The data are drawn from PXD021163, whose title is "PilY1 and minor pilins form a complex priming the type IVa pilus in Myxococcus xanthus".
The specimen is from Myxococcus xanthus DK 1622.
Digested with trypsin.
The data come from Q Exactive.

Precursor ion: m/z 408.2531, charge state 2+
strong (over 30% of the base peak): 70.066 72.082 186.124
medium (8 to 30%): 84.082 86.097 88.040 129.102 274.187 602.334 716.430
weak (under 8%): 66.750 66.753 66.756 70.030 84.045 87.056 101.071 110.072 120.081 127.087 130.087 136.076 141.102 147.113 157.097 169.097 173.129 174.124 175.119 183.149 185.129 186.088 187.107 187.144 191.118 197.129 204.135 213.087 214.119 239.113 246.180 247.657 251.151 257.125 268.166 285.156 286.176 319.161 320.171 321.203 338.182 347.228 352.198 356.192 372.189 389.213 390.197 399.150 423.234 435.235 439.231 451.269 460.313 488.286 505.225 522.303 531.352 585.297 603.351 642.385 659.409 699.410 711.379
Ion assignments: [(72.082, "Imm-V"), (86.097, "Imm-L/I"), (716.430, "y7"), (129.102, "a2"), (84.082, "Imm-K-NH3"), (147.113, "y1"), (101.071, "Imm-Q"), (157.097, "b2"), (347.228, "y3"), (531.352, "y5"), (338.182, "b4-H2O"), (130.087, "y1-NH3"), (257.125, "internal-GQA"), (246.180, "y2"), (84.045, "Imm-Q-NH3"), (451.269, "b5-H2O"), (321.203, "y6-H2O 2+"), (642.385, "y6-NH3"), (186.088, "internal-GQ"), (286.176, "internal-AIT"), (460.313, "y4"), (659.409, "y6"), (268.166, "internal-AIT-H2O"), (356.192, "b4"), (699.410, "y7-NH3"), (285.156, "b3"), (185.129, "internal-AI")]
First choice: VGQAITVK
Chance of being right: 99%
Modifications: none
Formula: C36H66N10O11
Theoretical neutral mass: 814.4913 Da
Precursor error: +0.5 ppm
Explained intensity: 48%
Source protein: Alpha-2-macroglobulin (MXAN_2417, Q1D9N6)
Protein positions: 1014-1021
Measured neutral mass: 814.492 Da
Order not fixed by the main ion series: none
Likely interfering peptide: VTHIAPPDADGK [z=3] - y2 204.135, y3 319.161, y4 390.197, y5 505.225, b5 522.303